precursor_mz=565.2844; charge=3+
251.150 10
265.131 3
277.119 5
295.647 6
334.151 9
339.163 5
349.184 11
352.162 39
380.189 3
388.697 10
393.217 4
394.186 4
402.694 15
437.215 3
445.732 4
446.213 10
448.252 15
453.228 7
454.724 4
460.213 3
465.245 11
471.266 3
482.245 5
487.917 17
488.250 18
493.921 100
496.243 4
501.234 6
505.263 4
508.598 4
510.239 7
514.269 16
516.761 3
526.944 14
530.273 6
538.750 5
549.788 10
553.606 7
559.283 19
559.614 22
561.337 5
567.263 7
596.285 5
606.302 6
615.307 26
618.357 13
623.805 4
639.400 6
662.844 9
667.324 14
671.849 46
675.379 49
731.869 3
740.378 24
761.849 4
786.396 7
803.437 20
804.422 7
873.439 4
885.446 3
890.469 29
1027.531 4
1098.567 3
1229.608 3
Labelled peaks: 251.15 [int(HL)]; 334.15 [b3-H2O]; 349.18 [y3]; 352.16 [b3]; 393.22 [y8-H2O^2]; 402.69 [b7^2]; 446.21 [b8^2]; 448.25 [y4]; 453.23 [int(HLMA)]; 465.25 [b4]; 493.92 [y14^3]; 501.23 [b9-H2O^2]; 505.26 [y10-H2O^2]; 510.24 [b9^2]; 514.27 [y10^2]; 526.94 [y15^3]; 538.75 [b10^2]; 549.79 [y11^2]; 559.28 [parent-H2O^3]; 559.61 [parent-NH3^3]; 561.34 [y5]; 567.26 [b11^2]; 596.29 [b5]; 606.30 [y12-H2O^2]; 615.31 [y12^2]; 618.36 [y6]; 623.81 [b12^2]; 662.84 [y13-H2O^2]; 667.32 [b6]; 671.85 [y13^2]; 675.38 [y7]; 731.87 [y14-NH3^2]; 740.38 [y14^2]; 803.44 [y8]; 873.44 [y9-NH3]; 890.47 [y9]; 1027.53 [y10]; 1098.57 [y11]; 1229.61 [y12]
Possible sequences:
#1 DVHLMAHSQGGLVSSR (firm, 99%)
Modifications: none
Formula: C70H116N24O23S
Mass error: -3.1 ppm
Share of listed intensity explained: 81%
Bonds covered: 13 of 15
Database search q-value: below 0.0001
Source protein: DUF676 domain-containing protein (MXAN_2037, Q1DAQ6)
Protein positions: 200-215
Protein's organism: Myxococcus xanthus

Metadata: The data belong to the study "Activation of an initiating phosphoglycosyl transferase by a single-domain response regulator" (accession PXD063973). Material from Myxococcus xanthus DK 1622 was analysed. Recorded for this sample: strain: DK1622 background; material: cells. Digestion enzyme: trypsin. Precursors were fragmented using HCD; instrument: Orbitrap Exploris 480.